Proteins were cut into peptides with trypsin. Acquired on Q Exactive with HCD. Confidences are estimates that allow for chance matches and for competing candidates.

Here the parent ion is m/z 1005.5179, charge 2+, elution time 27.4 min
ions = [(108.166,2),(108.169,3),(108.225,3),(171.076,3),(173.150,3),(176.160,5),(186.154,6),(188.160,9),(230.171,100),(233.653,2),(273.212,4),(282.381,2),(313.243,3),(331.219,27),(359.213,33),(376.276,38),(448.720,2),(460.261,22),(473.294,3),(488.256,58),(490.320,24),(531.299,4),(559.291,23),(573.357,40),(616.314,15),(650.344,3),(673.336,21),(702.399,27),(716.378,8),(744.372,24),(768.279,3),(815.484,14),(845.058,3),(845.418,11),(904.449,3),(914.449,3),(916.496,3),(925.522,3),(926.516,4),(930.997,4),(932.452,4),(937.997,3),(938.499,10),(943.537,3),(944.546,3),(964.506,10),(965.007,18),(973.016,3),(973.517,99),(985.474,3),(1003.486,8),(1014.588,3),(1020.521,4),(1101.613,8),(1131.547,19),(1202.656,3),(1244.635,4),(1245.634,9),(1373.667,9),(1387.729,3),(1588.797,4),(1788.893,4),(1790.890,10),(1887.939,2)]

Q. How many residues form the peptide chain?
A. 15 residues in total.

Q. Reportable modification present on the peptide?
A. Yes: a TMT 6/10/11-plex tag on the N-terminus, oxidation on M13 and a TMT 6/10/11-plex tag on K15.

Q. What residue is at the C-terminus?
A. Lysine, written K.

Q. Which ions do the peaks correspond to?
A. 376.276 = y1; 490.320 = y2; 359.213 = b1; 488.256 = b2; 559.291 = b3; 616.314 = b4; 673.336 = b5; 744.372 = b6; 845.418 = b7; 932.452 = b8; 1003.486 = b9; 1131.547 = b10; 1244.635 = b11; 1373.667 = b12; 473.294 = y2-NH3; 573.357 = y3-CH4SO; 702.399 = y4-CH4SO; 815.484 = y5-CH4SO; 943.537 = y6-CH4SO; 1101.613 = y8-CH4SO; 1202.656 = y9-CH4SO; 1387.729 = y12-CH4SO; 914.449 = b8-H2O; 985.474 = b9-H2O; 331.219 = a1; 460.261 = a2; 531.299 = a3; 716.378 = a6; 973.517 = precursor-CH4SO²⁺; 230.171 = whole tag; 944.546 = y6-CH4SO M+1

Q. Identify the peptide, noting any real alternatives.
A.
1. (+229.16)-EEAGGATSAQIEM(+15.99)NK(+229.16) - 0.99

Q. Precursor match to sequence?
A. Computed m/z 1005.5143, giving +3.5 ppm error.

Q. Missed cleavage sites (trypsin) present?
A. No, none.

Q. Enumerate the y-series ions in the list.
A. y1 and y2.